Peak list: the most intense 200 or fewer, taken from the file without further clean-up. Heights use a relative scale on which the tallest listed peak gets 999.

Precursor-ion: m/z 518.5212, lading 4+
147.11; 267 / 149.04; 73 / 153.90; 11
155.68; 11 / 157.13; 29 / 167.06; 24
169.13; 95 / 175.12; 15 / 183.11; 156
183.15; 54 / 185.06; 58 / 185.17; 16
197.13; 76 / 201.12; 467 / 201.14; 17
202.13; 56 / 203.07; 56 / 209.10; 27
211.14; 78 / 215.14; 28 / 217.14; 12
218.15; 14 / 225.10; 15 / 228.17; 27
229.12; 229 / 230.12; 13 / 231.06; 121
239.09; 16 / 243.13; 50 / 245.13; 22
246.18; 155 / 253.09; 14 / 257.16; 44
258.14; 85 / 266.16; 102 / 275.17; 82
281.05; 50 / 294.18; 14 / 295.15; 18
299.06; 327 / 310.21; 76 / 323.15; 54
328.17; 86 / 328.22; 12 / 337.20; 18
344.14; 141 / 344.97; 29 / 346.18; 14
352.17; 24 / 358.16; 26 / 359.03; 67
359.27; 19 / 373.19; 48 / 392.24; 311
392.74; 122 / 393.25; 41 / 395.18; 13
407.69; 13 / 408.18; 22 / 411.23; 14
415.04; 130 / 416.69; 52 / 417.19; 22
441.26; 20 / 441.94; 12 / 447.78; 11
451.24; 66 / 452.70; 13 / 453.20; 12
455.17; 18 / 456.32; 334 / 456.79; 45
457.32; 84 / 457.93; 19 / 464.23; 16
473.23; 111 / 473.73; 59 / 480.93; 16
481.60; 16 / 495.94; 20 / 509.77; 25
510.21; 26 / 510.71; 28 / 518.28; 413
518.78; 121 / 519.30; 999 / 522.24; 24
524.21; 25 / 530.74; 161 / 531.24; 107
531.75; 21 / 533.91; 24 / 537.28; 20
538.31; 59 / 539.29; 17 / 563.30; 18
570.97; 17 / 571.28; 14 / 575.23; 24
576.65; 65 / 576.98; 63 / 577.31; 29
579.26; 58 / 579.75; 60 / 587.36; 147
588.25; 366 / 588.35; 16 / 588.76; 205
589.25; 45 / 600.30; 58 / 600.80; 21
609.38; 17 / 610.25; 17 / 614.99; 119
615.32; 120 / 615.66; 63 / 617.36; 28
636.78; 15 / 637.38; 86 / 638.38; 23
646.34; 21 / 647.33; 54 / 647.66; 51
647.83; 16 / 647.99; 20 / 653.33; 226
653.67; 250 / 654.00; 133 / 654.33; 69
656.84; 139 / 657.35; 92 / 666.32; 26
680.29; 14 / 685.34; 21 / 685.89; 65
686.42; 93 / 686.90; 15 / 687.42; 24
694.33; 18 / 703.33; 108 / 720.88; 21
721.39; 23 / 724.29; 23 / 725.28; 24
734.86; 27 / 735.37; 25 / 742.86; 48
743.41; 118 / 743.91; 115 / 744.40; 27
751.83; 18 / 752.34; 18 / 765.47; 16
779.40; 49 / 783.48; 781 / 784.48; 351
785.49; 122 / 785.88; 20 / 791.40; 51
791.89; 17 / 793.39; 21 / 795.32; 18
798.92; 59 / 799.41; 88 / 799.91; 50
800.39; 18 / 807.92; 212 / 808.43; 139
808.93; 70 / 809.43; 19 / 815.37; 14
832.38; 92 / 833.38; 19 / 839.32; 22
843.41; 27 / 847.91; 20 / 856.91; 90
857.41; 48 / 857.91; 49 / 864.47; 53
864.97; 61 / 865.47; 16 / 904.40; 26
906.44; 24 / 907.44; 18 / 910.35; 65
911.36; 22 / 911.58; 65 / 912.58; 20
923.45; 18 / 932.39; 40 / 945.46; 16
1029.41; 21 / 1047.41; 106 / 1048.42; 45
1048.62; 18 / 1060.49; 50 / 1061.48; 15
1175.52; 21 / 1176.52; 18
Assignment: LDDLEDHNAHKPVMPLVK
Confidence in the match: confident, 99%
Modifications: none
Chemical formula: C91H147N25O28S
Explained intensity: 53%
Bond coverage: 16 of 17
Stretches of unproven order: N8-A9
Peak identities:
mz,ion
147.11,y1
169.13,int. PV-CO
183.15,int. PL-CO
197.13,int. PV
201.12,a2
202.13,a2 iso1
203.07,int. DD-CO
209.10,int. AH
211.14,int. PL
215.14,int. LE-CO
225.10,int. DH-CO
228.17,y2-H2O
229.12,b2
230.12,b2 iso1
231.06,int. DD
243.13,int. LE
246.18,y2
253.09,int. DH
266.16,int. HK
294.18,y5^2
310.21,int. PLV
323.15,int. HNA
328.17,int. PVM
337.20,int. AHK
344.14,b3
358.16,int. DLE
359.27,y3
392.24,y7^2
392.74,y7^2 iso1
393.25,y7^2 iso2
441.26,int. VMPL
447.78,y8-NH3^2
451.24,int. NAHK
456.32,y4
457.32,y4 iso1
495.94,y13^3
538.31,int. PVMPL
576.65,y15^3
576.98,y15^3 iso1
577.31,y15^3 iso2
587.36,y5
614.99,y16^3
615.32,y16^3 iso1
615.66,y16^3 iso2
617.36,y11^2
637.38,int. PVMPLV
638.38,int. PVMPLV iso1
653.33,y17^3
653.67,y17^3 iso1
654.00,y17^3 iso2
654.33,y17^3 iso3
685.89,y12^2
686.42,y6
742.86,b13^2
743.41,y13^2
743.91,y13^2 iso1
783.48,y7
784.48,y7 iso1
785.49,y7 iso2
798.92,y14-H2O^2
799.41,y14-NH3^2
807.92,y14^2
808.43,y14^2 iso1
808.93,y14^2 iso2
809.43,y14^2 iso3
847.91,b15-H2O^2
856.91,b15^2
857.41,b15^2 iso1
857.91,b15^2 iso2
864.47,y15^2
864.97,y15^2 iso1
865.47,y15^2 iso2
911.58,y8
912.58,y8 iso1
1048.62,y9
Looks chimeric with: SGIIETNFR/2 at m/z 518.77, with y1 175.12, b3 258.14, y4 537.28, y5 666.32, y6 779.40

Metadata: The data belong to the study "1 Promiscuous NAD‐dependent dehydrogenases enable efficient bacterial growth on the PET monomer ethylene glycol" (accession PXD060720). Sample species: Paracoccus denitrificans SD1. Recorded for this sample: material: cells. Cleaved with trypsin. Instrument: Orbitrap Exploris 480; fragmentation: HCD.